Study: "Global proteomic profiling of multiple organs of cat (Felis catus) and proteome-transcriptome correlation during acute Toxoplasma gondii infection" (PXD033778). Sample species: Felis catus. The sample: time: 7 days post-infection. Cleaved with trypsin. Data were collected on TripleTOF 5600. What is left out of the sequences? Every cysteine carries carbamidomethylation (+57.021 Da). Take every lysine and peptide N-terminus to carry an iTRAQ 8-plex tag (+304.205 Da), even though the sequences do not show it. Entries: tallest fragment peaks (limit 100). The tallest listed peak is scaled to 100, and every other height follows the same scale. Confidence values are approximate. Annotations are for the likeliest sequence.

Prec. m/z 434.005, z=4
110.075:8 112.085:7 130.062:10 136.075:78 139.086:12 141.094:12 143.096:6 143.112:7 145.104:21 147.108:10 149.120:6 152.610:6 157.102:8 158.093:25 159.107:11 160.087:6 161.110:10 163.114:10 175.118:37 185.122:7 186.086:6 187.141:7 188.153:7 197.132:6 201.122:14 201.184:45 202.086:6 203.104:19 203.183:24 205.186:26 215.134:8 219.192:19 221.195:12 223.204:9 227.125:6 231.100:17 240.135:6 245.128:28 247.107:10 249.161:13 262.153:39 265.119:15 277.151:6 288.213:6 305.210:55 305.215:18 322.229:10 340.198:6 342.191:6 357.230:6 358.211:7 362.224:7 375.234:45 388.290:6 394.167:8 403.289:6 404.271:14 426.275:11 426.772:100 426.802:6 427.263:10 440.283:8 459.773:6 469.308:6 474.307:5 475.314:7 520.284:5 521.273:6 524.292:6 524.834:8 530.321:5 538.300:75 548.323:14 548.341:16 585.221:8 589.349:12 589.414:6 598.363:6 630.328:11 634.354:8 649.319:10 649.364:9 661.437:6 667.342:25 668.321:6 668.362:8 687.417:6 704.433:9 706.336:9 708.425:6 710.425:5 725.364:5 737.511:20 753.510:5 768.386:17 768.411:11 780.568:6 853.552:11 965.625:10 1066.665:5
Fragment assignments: R-NH3 immonium at 112.085, Y immonium at 136.075, y(1)-NH3 at 158.093, y(1) at 175.118, int. LS at 201.122, y(2)-NH3 at 245.128, y(2) at 262.153, whole tag at 305.210, y(3)-H2O at 357.230, y(3)-NH3 at 358.211, y(3) at 375.234, b(2) 2+ at 426.772, b(3)-H2O 2+ at 474.307, y(4)-H2O at 520.284, y(4)-NH3 at 521.273, b(4)-H2O 2+ at 524.834, y(4) at 538.300, b(5)-H2O 2+ at 589.349, b(5) 2+ at 598.363, y(5)-H2O at 649.319, y(5) at 667.342, b(1) at 737.511, y(6) at 768.386, b(3) at 965.625, b(4) at 1066.665
Possible peptides:
  KDLTEYLSR - high, 99%
PTMs: only the fixed ones
Molecular formula: C63[13C]14H129N19[15N]2O23
Calculated mass: 1731.9981 Da
Matched intensity: 47%
Bond coverage: 8 of 8
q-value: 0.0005
Species: Felis catus
Measured neutral mass: 1731.991 Da